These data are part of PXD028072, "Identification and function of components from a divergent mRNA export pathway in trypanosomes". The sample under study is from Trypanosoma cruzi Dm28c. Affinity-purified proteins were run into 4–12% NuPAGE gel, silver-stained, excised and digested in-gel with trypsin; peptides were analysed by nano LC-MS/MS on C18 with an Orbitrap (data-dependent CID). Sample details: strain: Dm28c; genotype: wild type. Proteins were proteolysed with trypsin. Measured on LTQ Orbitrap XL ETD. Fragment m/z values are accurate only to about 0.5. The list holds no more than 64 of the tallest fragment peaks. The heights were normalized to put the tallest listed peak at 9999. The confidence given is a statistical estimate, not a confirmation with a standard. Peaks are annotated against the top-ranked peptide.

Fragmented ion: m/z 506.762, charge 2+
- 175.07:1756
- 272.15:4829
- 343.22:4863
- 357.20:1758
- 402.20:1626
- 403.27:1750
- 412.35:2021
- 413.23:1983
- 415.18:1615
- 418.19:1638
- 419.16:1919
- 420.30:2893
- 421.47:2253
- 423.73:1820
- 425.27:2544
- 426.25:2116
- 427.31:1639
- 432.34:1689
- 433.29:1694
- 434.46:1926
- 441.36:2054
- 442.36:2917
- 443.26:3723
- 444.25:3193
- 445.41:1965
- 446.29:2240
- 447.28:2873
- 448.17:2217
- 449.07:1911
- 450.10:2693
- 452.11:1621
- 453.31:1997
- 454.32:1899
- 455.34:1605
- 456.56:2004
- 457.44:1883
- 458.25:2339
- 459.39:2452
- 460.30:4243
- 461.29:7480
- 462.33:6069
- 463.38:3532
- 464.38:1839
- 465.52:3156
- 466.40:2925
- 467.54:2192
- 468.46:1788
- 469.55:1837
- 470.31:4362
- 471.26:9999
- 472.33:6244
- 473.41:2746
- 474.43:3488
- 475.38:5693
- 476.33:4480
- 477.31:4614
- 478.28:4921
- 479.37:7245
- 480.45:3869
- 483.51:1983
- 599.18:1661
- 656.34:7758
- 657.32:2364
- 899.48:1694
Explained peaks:
175.07,y1
272.15,y2
343.22,y3
471.26,y4
599.18,y5
656.34,y6
899.48,y9
357.20,b4
453.31,y4-H2O
657.32,y6+i
Likeliest peptide: LGGEGQQAPR
Probability correct: 99%
Chemical formula: C41H69N15O15; Calculated mass: 1011.5098 Da; Matched intensity: 20%; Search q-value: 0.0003; Organism: Trypanosoma cruzi; Order not fixed by the main ion series: G2-E4